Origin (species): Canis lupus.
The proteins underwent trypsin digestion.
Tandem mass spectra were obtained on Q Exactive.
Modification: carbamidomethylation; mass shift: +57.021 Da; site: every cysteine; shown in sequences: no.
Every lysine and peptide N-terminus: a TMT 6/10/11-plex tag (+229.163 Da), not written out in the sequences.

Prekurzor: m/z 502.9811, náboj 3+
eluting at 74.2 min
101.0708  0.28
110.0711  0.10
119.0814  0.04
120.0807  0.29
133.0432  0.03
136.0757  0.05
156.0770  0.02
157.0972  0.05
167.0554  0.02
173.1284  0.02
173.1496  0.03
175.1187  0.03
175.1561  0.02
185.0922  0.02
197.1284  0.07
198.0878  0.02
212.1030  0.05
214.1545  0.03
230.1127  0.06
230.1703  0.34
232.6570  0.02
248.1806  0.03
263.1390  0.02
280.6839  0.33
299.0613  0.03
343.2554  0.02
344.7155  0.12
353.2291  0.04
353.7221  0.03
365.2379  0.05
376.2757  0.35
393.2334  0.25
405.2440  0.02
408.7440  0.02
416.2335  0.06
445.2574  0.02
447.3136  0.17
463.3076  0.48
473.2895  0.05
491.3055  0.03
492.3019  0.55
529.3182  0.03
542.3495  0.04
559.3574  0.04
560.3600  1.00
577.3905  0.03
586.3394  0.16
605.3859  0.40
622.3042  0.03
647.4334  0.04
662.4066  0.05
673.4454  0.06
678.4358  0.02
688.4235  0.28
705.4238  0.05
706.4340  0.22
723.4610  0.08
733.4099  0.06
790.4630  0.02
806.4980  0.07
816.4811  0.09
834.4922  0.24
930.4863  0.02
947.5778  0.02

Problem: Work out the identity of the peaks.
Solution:
ion	m/z
y3	560.3600
b2	492.3019
y2	463.3076
b3	605.3859
y1	376.2757
whole tag	230.1703
y3++	280.6839
imm(Q)	101.0708
b4-H2O	688.4235
b1	393.2334
b5	834.4922
b4	706.4340
b5-H2O	816.4811
a5	806.4980
int TQ	230.1127
y4	673.4454
int TQ-H2O	212.1030
int PS-CO	157.0972
a1	365.2379
imm(Y)	136.0757
y3-H2O	542.3495
a3	577.3905
b6	947.5778
int PS	185.0922
a4	678.4358

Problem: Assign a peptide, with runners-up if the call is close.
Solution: YVLTQLPSK (almost certain)

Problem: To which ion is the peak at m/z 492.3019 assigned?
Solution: m/z 492.3019 represents b2, namely the first 2 residues (YV), charge 1+.

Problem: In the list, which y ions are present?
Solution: y1, y2, y3 and y4.

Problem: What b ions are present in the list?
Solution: b1, b2, b3, b4, b5 and b6.